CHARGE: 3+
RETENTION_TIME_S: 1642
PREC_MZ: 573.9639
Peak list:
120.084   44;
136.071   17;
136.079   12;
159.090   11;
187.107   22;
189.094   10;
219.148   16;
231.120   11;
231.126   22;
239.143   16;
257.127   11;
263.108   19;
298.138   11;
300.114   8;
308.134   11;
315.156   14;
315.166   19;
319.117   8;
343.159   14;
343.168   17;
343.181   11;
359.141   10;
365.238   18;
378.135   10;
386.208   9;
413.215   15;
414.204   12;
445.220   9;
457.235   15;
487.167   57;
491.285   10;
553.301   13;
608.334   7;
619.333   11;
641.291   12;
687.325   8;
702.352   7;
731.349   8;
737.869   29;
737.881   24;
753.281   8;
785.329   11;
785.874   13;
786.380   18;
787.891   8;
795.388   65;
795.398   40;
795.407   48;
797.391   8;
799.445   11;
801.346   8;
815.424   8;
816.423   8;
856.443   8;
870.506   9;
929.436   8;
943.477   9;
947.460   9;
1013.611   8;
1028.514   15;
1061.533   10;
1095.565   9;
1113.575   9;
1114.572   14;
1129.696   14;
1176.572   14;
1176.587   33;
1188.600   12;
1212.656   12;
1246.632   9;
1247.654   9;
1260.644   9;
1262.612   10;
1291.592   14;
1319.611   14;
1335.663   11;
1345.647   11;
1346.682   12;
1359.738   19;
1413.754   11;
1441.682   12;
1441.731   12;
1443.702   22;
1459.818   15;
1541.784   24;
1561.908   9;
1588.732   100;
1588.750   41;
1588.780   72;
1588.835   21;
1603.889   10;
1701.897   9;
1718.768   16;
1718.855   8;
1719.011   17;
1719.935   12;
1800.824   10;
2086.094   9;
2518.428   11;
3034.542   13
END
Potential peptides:
- AGDVAFVKHSTVFDNL, good
Modifications: none
Elemental formula: C78H118N20O24
Bonds covered: 7 of 15
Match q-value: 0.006
Observed mass: 1718.870 Da
Residues whose order the peaks leave open: A1-V4, F6-H9, S10-T11, F13-D14
Peak identities:
315.166  a4
343.159  b4
386.208  b8-NH3^2+
414.204  b5
737.869  b14^2+
785.874  b15-H2O^2+
786.380  b15-NH3^2+
787.891  y14-NH3^2+
795.388  y7
816.423  y15-NH3^2+
1095.565  b11-H2O
1113.575  b11
1212.656  b12
1588.780  b15

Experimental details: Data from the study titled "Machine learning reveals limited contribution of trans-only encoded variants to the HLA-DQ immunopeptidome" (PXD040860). The sample was sourced from Homo sapiens. Sample details: run type: fraction series; strain: IHW09043; material: HLA-homozygous B lymphoblastoid cells; medium: RPMI with 15% fetal bovine serum and sodium pyruvate; extract: HLA-DQ-bound peptides (SPVL3 antibody affinity eluate); fraction: RP-HPLC fraction 22. No protease was used to prepare these peptides. Recorded on TripleTOF 5600.